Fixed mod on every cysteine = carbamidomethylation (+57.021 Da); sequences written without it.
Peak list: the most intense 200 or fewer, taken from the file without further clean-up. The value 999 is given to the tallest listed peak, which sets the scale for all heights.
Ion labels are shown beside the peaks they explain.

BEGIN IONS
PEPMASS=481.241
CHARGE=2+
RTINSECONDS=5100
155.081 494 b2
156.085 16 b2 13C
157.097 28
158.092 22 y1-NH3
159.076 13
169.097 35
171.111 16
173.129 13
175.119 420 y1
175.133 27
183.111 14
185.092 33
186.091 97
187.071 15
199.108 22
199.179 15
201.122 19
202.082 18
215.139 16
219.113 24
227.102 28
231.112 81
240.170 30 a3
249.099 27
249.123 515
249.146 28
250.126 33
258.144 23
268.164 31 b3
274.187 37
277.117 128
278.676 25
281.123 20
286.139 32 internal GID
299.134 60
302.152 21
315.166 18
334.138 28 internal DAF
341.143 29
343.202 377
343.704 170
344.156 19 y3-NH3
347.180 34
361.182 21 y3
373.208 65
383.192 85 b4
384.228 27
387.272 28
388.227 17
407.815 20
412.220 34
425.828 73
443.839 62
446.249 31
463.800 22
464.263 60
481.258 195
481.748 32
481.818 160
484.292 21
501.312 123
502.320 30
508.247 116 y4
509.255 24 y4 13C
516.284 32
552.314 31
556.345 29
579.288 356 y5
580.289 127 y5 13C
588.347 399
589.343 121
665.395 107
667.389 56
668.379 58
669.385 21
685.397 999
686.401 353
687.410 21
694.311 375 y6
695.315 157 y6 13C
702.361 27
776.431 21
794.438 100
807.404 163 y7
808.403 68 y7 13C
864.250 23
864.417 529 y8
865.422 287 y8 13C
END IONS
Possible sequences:
  PGIDAFADR (99%)
PTMs: none
Calculated monoisotopic mass: 960.4665 Da
Explained intensity: 38%
Observed mass: 960.467 Da
Order taken from the database: A7-D8
Probable second peptide in the scan: FEPSNLVR (2+), giving 274.187 -> y2, 277.117 -> b2, 387.272 -> y3, 501.312 -> y4, 588.347 -> y5, 685.397 -> y6

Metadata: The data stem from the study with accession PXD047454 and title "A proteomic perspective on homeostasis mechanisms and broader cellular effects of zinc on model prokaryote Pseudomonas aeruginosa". Species: Pseudomonas aeruginosa PAO1. Conditions of this sample: material: cells; medium: M9 minimal medium; time: 16 h (mid-log phase). The digestion used trypsin. Measured on Q Exactive.